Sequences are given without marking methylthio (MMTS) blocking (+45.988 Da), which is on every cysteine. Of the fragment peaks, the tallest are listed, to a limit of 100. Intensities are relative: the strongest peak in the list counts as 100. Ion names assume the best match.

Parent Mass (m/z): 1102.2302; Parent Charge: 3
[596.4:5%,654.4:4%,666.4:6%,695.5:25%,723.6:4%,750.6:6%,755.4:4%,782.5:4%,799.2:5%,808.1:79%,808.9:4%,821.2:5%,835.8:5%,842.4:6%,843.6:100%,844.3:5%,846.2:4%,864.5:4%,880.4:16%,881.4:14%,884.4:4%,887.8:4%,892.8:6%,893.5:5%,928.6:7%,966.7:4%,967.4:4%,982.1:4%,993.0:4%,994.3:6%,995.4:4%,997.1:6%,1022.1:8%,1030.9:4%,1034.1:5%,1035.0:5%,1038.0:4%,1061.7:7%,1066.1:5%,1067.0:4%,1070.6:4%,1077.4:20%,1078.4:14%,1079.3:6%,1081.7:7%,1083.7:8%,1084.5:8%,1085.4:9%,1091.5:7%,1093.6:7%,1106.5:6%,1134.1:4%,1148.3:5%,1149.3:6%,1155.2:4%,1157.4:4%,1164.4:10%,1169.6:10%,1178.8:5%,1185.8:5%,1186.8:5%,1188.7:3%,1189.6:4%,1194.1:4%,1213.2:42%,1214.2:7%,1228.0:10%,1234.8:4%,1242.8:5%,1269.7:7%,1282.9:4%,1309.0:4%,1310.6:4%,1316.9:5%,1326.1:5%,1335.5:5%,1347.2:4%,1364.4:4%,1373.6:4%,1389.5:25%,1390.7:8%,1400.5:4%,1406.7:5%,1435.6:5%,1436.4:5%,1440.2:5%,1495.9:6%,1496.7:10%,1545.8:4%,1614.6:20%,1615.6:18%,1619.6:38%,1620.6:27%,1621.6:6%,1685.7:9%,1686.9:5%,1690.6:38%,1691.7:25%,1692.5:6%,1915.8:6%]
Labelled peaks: 994.3 y8; 1164.4 y10 +GL; 1389.5 y12 +PQ; 695.5 y12++; 1614.6 y14 +PQ; 808.1 y14++; 1685.7 y15 +A; 843.6 y15++; 892.8 y16++ +V; 1169.6 y21++; 1213.2 y22++ +S; 1326.1 y24++ +LI; 1496.7 y27++ +PQD; 880.4 b8; 967.4 b9 +S; 1619.6 b15; 1690.6 b16 +A; 1915.8 b18 +PQ; 1077.4 b10-H2O; 995.4 y8 isotope; 1390.7 y12 isotope; 1615.6 y14 isotope; 1620.6 b15 isotope; 1691.7 b16 isotope
Proposed peptides:
1) ALEPQDLISQPEQAVAPQPQGLISQSEQFR (very strong)
Bond coverage: 10 of 29 | Source protein: Uncharacterized protein (BEMITA_LOCUS10395, A0A9P0G2P0) | Location: 66-95 | Species: Bemisia tabaci

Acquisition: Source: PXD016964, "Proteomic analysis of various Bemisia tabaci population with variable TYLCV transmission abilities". This sample is of Bemisia tabaci origin. Sample details: material: whole adult insects; medium: cotton seedlings. Digestion protease: trypsin. MS instrument: LTQ Orbitrap Velos. Fragment masses are of low resolution, good to about 0.5 m/z.